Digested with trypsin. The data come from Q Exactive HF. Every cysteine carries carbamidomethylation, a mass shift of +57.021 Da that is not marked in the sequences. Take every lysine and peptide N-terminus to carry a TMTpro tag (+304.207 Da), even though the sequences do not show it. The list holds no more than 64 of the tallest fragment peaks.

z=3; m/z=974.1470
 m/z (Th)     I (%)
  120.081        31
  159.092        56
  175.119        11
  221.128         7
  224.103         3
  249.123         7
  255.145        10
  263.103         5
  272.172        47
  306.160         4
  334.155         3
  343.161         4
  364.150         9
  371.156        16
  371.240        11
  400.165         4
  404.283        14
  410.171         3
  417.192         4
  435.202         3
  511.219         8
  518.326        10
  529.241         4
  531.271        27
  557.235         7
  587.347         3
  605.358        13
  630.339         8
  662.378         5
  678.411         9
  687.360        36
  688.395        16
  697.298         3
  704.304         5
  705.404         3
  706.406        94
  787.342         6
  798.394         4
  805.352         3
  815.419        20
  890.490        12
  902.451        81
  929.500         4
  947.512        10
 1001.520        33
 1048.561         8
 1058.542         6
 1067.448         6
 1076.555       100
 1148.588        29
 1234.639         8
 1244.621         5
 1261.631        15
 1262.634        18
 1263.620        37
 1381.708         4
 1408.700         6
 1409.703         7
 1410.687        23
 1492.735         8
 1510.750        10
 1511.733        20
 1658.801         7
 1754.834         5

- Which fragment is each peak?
  175.119,y1 +R
272.172,y2 +P
371.240,y3 +V
531.271,y4 +C
630.339,y5 +V
687.360,y6 +G
815.419,y7 +Q
902.451,y8 +S
1001.520,y9 +V
1148.588,y10 +F
1263.620,y11 +D
1410.687,y12 +F
1511.733,y13 +T
1658.801,y14 +F
404.283,b1 +V
518.326,b2 +N
605.358,b3 +S
706.406,b4 +T
890.490,b6 +PS
947.512,b7 +G
1076.555,b8 +E
1262.634,b9 +W
1409.703,b10 +F
1510.750,b11 +T
255.145,y2-NH3
798.394,y7-NH3
587.347,b3-H2O
688.395,b4-H2O
929.500,b7-H2O
1058.542,b8-H2O
1244.621,b9-H2O
1492.735,b11-H2O
1754.834,b13-H2O
678.411,a4
1048.561,a8
1234.639,a9
1381.708,a10
221.128,internal-FT-CO
249.123,internal-FT
263.103,internal-FD
306.160,internal-WF-CO
334.155,internal-WF
343.161,internal-TPSG
364.150,internal-TFD
371.156,internal-PSGE
410.171,internal-FDF
417.192,internal-WFT-H2O
435.202,internal-WFT
511.219,internal-FTFD
557.235,internal-PSGEW
704.304,internal-PSGEWF
120.081,Imm-F
159.092,Imm-W

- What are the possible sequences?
  VNSTPSGEWFTFDFVSQGVCVPR
Chance of being right: 99%

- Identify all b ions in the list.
  b1, b2, b3, b4, b6, b7, b8, b9, b10 and b11.

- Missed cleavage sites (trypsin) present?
  No, none.

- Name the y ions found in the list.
  y1, y2, y3, y4, y5, y6, y7, y8, y9, y10, y11, y12, y13 and y14.